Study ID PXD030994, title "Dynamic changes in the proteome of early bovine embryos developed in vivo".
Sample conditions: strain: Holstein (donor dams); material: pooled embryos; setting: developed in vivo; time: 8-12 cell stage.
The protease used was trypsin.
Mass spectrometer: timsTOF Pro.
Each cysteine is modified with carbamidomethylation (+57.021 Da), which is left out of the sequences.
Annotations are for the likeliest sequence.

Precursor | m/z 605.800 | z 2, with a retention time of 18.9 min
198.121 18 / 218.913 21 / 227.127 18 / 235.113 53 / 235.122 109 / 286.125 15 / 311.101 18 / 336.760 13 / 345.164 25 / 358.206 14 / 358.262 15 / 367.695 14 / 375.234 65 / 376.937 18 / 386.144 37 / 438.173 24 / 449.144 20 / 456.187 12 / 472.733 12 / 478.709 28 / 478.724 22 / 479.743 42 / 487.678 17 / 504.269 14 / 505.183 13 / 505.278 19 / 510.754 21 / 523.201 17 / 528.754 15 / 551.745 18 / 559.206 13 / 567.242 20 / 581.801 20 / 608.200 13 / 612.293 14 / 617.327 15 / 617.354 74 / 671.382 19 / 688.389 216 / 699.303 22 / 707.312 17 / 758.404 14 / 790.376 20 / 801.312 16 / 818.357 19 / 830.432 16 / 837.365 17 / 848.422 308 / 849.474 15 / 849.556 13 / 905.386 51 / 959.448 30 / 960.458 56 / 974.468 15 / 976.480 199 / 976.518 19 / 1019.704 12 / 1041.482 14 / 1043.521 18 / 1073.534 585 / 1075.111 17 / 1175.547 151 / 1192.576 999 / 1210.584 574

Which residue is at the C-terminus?
The residue is arginine (R).

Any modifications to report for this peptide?
None.

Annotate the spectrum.
375.234 → y3+
504.269 → y4+
617.354 → y5+
688.389 → y6+
848.422 → y7+
976.480 → y8+
1073.534 → y9+
235.122 → b2+
523.201 → b4+
707.312 → b6+
358.206 → y3-NH3+
671.382 → y6-NH3+
830.432 → y7-H2O+
959.448 → y8-NH3+
479.743 → y8-H2O++
528.754 → y9-NH3++
345.164 → b3-H2O+
818.357 → b7-H2O+
905.386 → b8-H2O+
1210.584 → p+
386.144 → int PQC
699.303 → int PQCALE

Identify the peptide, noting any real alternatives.
HPQCALESLR [99%]

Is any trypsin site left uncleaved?
No missed cleavages.